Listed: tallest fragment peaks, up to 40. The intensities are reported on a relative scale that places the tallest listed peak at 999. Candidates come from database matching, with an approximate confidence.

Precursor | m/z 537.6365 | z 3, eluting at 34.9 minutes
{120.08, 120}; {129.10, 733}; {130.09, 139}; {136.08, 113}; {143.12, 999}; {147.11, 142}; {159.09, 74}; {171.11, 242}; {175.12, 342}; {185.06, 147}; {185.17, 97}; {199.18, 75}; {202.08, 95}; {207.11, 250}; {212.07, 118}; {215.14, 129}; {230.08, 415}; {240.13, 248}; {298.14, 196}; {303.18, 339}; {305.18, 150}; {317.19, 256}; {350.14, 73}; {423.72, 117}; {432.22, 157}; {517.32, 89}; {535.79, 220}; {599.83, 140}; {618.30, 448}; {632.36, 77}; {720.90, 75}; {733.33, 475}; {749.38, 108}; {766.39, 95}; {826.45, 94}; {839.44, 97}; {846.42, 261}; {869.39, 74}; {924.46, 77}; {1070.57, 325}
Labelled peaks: 147.11: y1 +K, 305.18: y3 +SA, 632.36: y6 +DLV, 826.45: y8 +GH, 1070.57: y10 +PF, 535.79: y10²⁺, 599.83: y11²⁺ +K, 720.90: y13²⁺ +IE, 171.11: b2 +AV, 129.10: y1-H2O, 130.09: y1-NH3, 143.12: a2, 120.08: imm. F
Top hit: AVIEKPFGHDLVSAK
Probability: 99%
PTMs: none; Matched intensity: 41%; Cleavages seen: 7 of 14; Neutral mass: 1609.888 Da

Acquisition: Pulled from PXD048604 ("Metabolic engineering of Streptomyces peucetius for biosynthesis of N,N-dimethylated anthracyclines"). The sample was obtained from Streptomyces peucetius subsp. caesius. Protein cleavage by trypsin. Instrument: Q Exactive HF, HCD.